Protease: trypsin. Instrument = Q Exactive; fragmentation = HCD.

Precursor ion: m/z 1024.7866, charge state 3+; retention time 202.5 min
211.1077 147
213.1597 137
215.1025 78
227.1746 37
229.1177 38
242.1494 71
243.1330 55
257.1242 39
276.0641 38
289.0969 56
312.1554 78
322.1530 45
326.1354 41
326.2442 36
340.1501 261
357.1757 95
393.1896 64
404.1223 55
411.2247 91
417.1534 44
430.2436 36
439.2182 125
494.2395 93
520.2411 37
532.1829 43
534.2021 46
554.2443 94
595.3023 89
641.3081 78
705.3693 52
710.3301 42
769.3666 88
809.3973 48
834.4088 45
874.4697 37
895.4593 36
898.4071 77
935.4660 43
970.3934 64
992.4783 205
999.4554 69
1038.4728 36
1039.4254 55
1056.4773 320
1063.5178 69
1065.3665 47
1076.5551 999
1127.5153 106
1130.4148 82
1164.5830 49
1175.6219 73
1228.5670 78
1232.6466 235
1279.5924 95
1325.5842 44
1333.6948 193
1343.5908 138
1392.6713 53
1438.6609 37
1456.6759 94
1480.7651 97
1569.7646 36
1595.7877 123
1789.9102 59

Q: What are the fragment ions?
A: 1056.4773 (y9) | 340.1501 (b3) | 992.4783 (y9-CH4SO) | 211.1077 (b2) | 1343.5908 (y12) | 439.2182 (b4) | 1127.5153 (y10) | 1279.5924 (y12-CH4SO) | 1456.6759 (y13) | 554.2443 (b5) | 494.2395 (y4) | 411.2247 (a4) | 769.3666 (y6) | 1130.4148 (b9) | 1228.5670 (y11) | 312.1554 (a3) | 641.3081 (y5) | 898.4071 (y7) | 1063.5178 (y10-CH4SO) | 999.4554 (y8) | 970.3934 (b8) | 393.1896 (y3) | 404.1223 (int. DC(+57.02)Q) | 1392.6713 (y13-CH4SO) | 705.3693 (y6-CH4SO) | 534.2021 (int. C(+57.02)MLE) | 834.4088 (y7-CH4SO) | 322.1530 (y2) | 417.1534 (int. C(+57.02)QQ) | 1325.5842 (y12-H2O) | 532.1829 (int. DC(+57.02)QQ) | 1438.6609 (y13-H2O) | 1038.4728 (y9-H2O) | 1569.7646 (y14) | 430.2436 (y4-CH4SO)

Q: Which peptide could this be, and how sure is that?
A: (-17.03)-QVEVDC(+57.02)QQC(+57.02)MLEILDTAGTEQFTAM(+15.99)R, 99%